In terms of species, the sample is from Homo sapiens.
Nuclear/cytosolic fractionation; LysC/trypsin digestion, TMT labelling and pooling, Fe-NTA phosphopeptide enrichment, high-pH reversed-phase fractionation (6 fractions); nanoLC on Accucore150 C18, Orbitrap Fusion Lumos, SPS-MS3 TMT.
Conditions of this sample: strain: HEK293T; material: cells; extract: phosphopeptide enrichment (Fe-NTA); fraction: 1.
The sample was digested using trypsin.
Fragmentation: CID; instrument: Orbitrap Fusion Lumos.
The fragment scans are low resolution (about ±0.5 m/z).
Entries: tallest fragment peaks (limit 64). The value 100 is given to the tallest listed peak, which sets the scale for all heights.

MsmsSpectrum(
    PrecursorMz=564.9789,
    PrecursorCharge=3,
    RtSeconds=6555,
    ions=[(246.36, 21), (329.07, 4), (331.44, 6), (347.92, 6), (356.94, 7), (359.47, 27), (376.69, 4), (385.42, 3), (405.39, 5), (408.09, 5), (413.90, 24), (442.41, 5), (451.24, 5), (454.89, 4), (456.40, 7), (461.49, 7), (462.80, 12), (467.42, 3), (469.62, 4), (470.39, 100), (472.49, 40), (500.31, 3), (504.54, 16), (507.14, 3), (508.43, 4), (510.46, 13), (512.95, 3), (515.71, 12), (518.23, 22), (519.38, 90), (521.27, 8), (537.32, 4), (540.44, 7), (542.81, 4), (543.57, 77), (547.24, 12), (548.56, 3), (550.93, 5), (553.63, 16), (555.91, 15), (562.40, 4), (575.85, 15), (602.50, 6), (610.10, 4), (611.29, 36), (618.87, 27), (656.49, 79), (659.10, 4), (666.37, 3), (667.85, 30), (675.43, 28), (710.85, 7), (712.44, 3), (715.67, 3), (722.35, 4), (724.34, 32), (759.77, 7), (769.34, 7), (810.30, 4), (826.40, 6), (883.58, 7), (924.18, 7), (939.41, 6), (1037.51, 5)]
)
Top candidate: (+229.16)-TPS(+79.97)SQNLLALLAR
Estimated probability: 0.40
Alternatives: (+229.16)-TPSS(+79.97)QNLLALLAR (0.35); (+229.16)-T(+79.97)PSSQNLLALLAR (0.25)
Source protein: Serine/threonine-protein kinase ULK1 (ULK1, O75385); Protein positions: 636-648; Organism: Homo sapiens; Observed mass: 1691.915 Da
Peak annotations, assuming the first: 470.39: b7-H3PO4++, 519.38: b7++, 656.49: y6, 543.57: y5, 472.49: y4, 611.29: b9++, 724.34: b11++, 667.85: b10++, 675.43: b11-H3PO4++, 618.87: b10-H3PO4++, 359.47: y3, 413.90: b6-H3PO4++, 246.36: y2, 575.85: b8++, 510.46: b7-H2O++, 462.80: b6++, 883.58: y8, 331.44: b1, 442.41: y8++, 1037.51: b7, 329.07: y6++, 385.42: y7++, 712.44: b5-H3PO4